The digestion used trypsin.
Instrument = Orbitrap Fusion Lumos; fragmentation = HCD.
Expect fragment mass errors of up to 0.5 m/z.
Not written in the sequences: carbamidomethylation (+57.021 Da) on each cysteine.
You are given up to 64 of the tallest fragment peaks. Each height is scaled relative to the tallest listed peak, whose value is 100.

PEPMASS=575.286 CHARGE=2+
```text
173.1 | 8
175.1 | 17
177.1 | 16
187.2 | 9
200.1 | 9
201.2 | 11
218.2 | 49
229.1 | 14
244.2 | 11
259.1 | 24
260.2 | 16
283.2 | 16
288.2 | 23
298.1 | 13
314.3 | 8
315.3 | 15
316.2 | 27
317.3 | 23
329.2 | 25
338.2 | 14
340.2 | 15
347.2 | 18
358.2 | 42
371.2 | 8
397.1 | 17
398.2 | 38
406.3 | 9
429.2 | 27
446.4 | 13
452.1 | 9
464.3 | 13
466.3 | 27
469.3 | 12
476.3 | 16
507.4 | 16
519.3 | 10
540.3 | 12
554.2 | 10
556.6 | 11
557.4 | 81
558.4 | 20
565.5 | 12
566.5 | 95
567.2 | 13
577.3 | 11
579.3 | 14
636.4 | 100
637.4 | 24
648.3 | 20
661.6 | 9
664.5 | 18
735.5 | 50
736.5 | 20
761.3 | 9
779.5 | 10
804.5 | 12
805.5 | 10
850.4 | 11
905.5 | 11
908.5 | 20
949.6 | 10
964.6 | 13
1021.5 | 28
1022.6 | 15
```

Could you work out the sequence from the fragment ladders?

Given a precursor m/z of 575.286 and a charge of 2+, the neutral mass equals 1148.557 Da.

y ions read from the C-terminal end; the starting point is water plus a proton (19.018):
y1 175.1: +156.1 = R
y2 338.2: +163.1 = Y
y3 466.3: +128.1 = K/Q
y4 579.3: +113.0 = L/I
y5 636.4: +57.1 = G
y6 735.5: +99.1 = V
y7 850.4: +114.9 = D
y8 964.6: +114.2 = N
y9 1021.5: +56.9 = G
MH+ exceeds the last y ion by 128.1, corresponding to K/Q

QGNDVGIQYR, calculated mass 1148.557 Da, is the peptide that was matched. Telling L from I or K from Q takes more than these masses.

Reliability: confident
What each peak is: 175.1 y1; 283.2 b3-NH3; 338.2 y2; 397.1 b4-H2O; 398.2 b4-NH3; 466.3 y3; 566.5 parent-H2O++; 579.3 y4; 636.4 y5; 637.4 y5 isotope; 735.5 y6; 736.5 y6 isotope; 850.4 y7; 964.6 y8; 1021.5 y9; 1022.6 y9 isotope